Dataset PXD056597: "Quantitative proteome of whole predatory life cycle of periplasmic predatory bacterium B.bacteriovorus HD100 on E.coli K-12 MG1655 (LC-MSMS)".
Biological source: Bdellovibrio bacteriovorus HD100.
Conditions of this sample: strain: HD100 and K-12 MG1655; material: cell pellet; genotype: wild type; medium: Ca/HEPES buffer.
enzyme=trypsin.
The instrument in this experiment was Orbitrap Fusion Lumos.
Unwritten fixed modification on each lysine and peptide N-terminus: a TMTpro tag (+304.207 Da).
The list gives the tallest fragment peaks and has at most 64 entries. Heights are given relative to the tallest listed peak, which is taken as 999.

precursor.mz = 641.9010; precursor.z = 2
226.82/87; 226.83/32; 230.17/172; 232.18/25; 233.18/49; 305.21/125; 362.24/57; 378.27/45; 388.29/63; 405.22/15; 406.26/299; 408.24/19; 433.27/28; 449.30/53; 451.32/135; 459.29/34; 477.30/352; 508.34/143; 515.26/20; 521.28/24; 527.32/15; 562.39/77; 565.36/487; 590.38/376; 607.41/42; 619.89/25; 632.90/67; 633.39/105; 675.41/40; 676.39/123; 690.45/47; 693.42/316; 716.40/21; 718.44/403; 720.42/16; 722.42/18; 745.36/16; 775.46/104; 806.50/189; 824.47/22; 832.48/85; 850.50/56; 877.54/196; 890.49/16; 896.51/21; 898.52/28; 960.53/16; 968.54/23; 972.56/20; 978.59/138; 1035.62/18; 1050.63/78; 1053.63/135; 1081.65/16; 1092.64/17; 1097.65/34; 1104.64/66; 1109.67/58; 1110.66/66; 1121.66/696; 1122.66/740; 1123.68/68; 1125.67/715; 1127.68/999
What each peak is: cleaved tag 305.21; a1 378.27; b1 406.26; a2 449.30; y1 451.32; b2-H2O 459.29; b2 477.30; y2 508.34; a3 562.39; y3 565.36; b3 590.38; p-H2O 2+ 632.90; p-NH3 2+ 633.39; y4-H2O 675.41; y4-NH3 676.39; a4 690.45; y4 693.42; b4 718.44; b5 775.46; y5 806.50; b6 832.48; y6 877.54
First choice: TALQGGK [confident]
Formula: C44[13C]14H101N11[15N]4O16
Monoisotopic mass: 1281.7902 Da
Error: -2.1 ppm
Matched intensity: 44%
Protein: Methyl-accepting chemotaxis protein (trg, Q6MJZ4)
Location: 420-426